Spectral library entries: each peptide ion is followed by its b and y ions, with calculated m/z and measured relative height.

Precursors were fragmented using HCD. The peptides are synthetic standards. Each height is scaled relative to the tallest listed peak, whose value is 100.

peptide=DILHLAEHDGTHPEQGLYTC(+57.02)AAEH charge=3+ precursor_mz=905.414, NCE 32
1) 156.08; 100 <y1>
2) 479.26; 47 <b4>
3) 592.35; 22 <b5>
4) 688.30; 22 <y12++>
5) 285.12; 19 <y2>
6) 229.12; 17 <b2>
7) 356.16; 17 <y3>
8) 1061.95; 12 <y19++>
9) 663.38; 11 <b6>
10) 851.34; 11 <y7>
11) 932.45; 11 <b17++>
12) 1118.49; 11 <y20++>
13) 1021.44; 10 <y9>
14) 427.19; 9 <y4>
15) 587.22; 9 <y5>
16) 1044.51; 9 <b9>
17) 670.32; 7 <b12++>
18) 1375.59; 7 <y12>
19) 835.86; 6 <y15++>
20) 875.91; 6 <b16++>
21) 783.37; 5 <b14++>
22) 961.91; 5 <y17++>
23) 1202.58; 5 <b11>
24) 847.40; 4 <b15++>
25) 929.48; 4 <b8>
26) 1180.04; 4 <b21++>
27) 1187.02; 4 <y21++>
28) 1339.64; 4 <b12>
29) 342.20; 3 <b3>
30) 964.42; 3 <y8>
31) 1013.98; 3 <b18++>
32) 1026.43; 3 <y18++>
33) 1101.53; 3 <b10>
34) 1215.56; 3 <b22++>
35) 1280.08; 3 <b23++>
36) 551.27; 2 <b10++>
37) 601.79; 2 <b11++>
38) 756.83; 2 <y13++>
39) 893.38; 2 <y16++>
40) 1064.51; 2 <b19++>
41) 1144.52; 2 <b20++>
42) 1149.50; 2 <y10>
43) 1278.54; 2 <y11>

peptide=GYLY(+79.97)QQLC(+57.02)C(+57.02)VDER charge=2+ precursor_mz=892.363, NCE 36
1) 304.16; 100 <y2>
2) 838.32; 86 <y6>
3) 951.40; 73 <y7>
4) 221.09; 68 <b2>
5) 175.12; 66 <y1>
6) 1207.52; 60 <y9>
7) 1079.46; 55 <y8>
8) 334.18; 41 <b3>
9) 678.29; 40 <y5>
10) 419.19; 16 <y3>
11) 518.26; 13 <y4>

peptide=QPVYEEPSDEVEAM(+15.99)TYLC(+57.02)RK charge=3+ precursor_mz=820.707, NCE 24
1) 857.89; 100 <y14++>
2) 922.41; 60 <y15++>
3) 986.93; 49 <y16++>
4) 1068.47; 20 <y17++>
5) 1118.00; 11 <y18++>
6) 809.37; 7 <y13++>
7) 746.34; 4 <b6>
8) 325.19; 2 <b3>
9) 529.76; 2 <y8++>
10) 708.34; 2 <y11++>
11) 840.44; 2 <y6>

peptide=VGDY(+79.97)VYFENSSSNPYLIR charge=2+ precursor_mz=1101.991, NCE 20
1) 661.40; 100 <y5>
2) 1150.59; 66 <y10>
3) 1279.63; 65 <y11>
4) 777.29; 64 <b6>
5) 1426.70; 63 <y12>
6) 614.22; 59 <b5>
7) 1589.76; 52 <y13>
8) 924.35; 49 <b7>
9) 1036.54; 42 <y9>
10) 175.12; 41 <y1>
11) 949.51; 39 <y8>
12) 1053.40; 39 <b8>
13) 1542.58; 35 <b13>
14) 288.20; 30 <y2>
15) 775.45; 27 <y6>
16) 515.15; 26 <b4>
17) 401.29; 25 <y3>
18) 862.48; 25 <y7>
19) 1167.44; 20 <b9>
20) 1254.47; 20 <b10>
21) 564.35; 6 <y4>
22) 966.43; 6 <y15++>
23) 1052.46; 6 <y17++>
24) 1802.69; 6 <b15>
25) 1341.50; 5 <b11>
26) 1428.54; 5 <b12>
27) 1915.78; 4 <b16>
28) 1023.95; 3 <y16++>
29) 1688.83; 3 <y14>

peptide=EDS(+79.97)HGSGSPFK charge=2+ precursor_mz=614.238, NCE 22
1) 492.20; 100 <y9++>
2) 679.34; 92 <y7>
3) 391.23; 86 <y3>
4) 147.11; 60 <y1>
5) 535.29; 31 <y5>
6) 549.72; 30 <y10++>
7) 622.32; 27 <y6>
8) 1081.36; 26 <b10>
9) 408.70; 24 <y8++>
10) 478.27; 24 <y4>
11) 983.40; 20 <y9>
12) 837.24; 18 <b8>
13) 816.40; 13 <y8>
14) 245.08; 11 <b2>
15) 294.18; 10 <y2>
16) 549.13; 9 <b4>

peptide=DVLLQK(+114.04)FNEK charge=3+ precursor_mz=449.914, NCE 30
1) 907.46; 100 <y6>
2) 779.40; 95 <y5>
3) 215.10; 90 <b2>
4) 537.27; 71 <y4>
5) 510.78; 60 <y7++>
6) 390.20; 37 <y3>
7) 147.11; 32 <y1>
8) 567.32; 30 <y8++>
9) 1020.55; 24 <y7>
10) 454.24; 23 <y6++>
11) 328.19; 21 <b3>
12) 276.16; 18 <y2>

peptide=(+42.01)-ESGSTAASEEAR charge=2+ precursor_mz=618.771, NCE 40
1) 662.31; 100 <y6>
2) 246.16; 69 <y2>
3) 733.35; 68 <y7>
4) 591.27; 63 <y5>
5) 175.12; 47 <y1>
6) 834.40; 33 <y8>
7) 375.20; 26 <y3>
8) 259.09; 17 <b2>
9) 316.11; 16 <b3>
10) 504.24; 16 <y4>
11) 921.43; 14 <y9>
12) 978.45; 13 <y10>
13) 1065.48; 10 <y11>
14) 403.15; 4 <b4>